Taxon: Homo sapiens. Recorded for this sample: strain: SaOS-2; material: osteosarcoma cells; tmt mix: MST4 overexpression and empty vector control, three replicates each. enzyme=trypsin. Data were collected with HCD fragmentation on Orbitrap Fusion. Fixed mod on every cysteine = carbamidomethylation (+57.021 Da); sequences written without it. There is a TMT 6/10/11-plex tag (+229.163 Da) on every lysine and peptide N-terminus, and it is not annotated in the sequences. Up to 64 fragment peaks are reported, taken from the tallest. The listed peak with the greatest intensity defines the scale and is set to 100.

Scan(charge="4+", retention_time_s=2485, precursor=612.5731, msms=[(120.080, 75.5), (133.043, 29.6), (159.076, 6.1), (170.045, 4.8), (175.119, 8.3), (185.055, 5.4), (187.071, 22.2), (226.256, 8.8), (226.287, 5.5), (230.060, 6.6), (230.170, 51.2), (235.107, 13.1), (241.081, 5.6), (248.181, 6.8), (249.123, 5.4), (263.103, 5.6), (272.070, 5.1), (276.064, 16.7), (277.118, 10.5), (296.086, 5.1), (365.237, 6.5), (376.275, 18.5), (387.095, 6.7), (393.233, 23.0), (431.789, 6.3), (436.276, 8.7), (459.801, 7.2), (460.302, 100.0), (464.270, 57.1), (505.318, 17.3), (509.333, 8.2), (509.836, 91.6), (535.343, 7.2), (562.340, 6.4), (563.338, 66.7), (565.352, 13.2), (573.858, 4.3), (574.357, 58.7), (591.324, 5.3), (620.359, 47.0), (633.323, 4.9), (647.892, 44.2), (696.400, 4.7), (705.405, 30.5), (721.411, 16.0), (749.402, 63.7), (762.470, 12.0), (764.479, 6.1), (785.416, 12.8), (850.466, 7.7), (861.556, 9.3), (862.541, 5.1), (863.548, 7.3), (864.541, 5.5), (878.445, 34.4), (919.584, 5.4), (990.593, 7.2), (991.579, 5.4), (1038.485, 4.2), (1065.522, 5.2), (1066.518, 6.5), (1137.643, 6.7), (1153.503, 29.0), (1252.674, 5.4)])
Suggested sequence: YAVGEECDFEVGKEK - 99%
Molecular formula: C100[13C]12H174N21[15N]3O34S
Share of listed intensity explained: 83%
Backbone bonds with an ion: 14 of 14
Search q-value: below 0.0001
Organism: Homo sapiens
Measured neutral mass: 2446.263 Da
Order taken from the database: none
Assignments: 460.302 y4 2+, 509.836 y5 2+, 120.080 imm. F, 563.338 b3, 749.402 b5, 574.357 y6 2+, 464.270 b2, 230.170 intact tag, 620.359 b4, 647.892 y7 2+, 878.445 b6, 705.405 y8 2+, 133.043 imm. C(cam), 1153.503 b8, 393.233 b1, 187.071 int. GE, 376.275 y1, 505.318 y2, 276.064 int. CD, 721.411 a5, 565.352 y6-H2O 2+, 235.107 int. DF-CO, 785.416 y9 2+, 277.118 int. FE, 436.276 a2, 535.343 a3, 365.237 a1, 431.789 y3 2+, 159.076 int. GE-CO, 263.103 int. DF, 249.123 int. FE-CO, 696.400 y8-H2O 2+